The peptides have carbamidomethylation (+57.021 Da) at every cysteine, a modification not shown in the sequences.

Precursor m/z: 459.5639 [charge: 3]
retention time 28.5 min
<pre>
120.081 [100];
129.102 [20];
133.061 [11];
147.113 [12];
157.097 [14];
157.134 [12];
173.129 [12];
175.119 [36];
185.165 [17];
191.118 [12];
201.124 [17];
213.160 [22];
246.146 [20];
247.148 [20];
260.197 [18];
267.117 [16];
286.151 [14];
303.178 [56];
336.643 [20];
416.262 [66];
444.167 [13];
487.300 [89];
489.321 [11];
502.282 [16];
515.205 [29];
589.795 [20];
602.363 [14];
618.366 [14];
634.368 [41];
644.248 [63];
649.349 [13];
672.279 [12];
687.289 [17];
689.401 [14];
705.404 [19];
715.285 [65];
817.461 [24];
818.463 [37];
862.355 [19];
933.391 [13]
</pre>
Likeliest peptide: M(+15.99)RGE(-18.01)AEAFAIGAR (uncertain, 45%); or M(+15.99)RGEAE(-18.01)AFAIGAR (uncertain, 45%)
The site of the modification is ambiguous.
Species: Homo sapiens
Assignments for the leading candidate: imm F at 120.081, y1 at 175.119, y3-NH3 at 286.151, y3 at 303.178, b6^2+ at 336.643, y4 at 416.262, y5 at 487.300, y6 at 634.368, b6 at 672.279, y7 at 705.404

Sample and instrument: Organism: Homo sapiens. Recorded for this sample: strain: HEK293T; material: cells; genotype: overexpression of Flag-tagged Amuc_2172; treatment: bait: Flag-Amuc_2172; extract: anti-Flag immunoprecipitation. Proteins were digested with trypsin. Recorded with HCD fragmentation (instrument: Orbitrap Fusion Lumos).